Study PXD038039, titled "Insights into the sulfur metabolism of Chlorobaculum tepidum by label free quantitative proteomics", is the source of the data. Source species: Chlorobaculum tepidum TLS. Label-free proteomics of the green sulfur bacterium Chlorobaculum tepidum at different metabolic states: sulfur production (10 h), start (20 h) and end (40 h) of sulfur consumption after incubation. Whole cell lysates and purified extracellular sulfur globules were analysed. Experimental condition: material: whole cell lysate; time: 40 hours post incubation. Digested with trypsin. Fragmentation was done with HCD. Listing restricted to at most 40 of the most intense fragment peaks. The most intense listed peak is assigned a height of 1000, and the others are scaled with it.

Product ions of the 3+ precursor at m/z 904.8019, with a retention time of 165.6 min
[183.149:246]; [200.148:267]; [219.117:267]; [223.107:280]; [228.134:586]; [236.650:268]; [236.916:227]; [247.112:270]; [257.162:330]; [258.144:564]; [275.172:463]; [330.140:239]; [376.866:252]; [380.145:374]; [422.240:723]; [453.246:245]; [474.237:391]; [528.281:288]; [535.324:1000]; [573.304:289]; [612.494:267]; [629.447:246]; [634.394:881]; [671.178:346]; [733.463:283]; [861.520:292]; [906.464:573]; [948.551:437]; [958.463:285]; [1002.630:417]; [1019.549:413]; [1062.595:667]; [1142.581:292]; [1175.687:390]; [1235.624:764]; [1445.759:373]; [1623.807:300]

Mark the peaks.
mz,ion
535.324,y4
634.394,y5
422.240,y3
1062.595,y9
228.134,b2
258.144,y2-NH3
275.172,y2
948.551,y8
474.237,b4
1175.687,y10
380.145,int. TYD
257.162,y2-H2O
861.520,y7
573.304,b5
958.463,b9
733.463,y6
247.112,int. VM(+15.99)
219.117,int. VM(+15.99)-CO
330.140,int. NSQ

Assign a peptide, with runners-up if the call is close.
LNVM(+15.99)VADQASTYDILNSQVVLFQK - 99%
Further peaks fit a co-eluting peptide: SYNPISEIGEFGLIDR, charge 2, m/z 905.46; its peaks: y8 906.464, y9 1019.549, y11 1235.624, y13 1445.759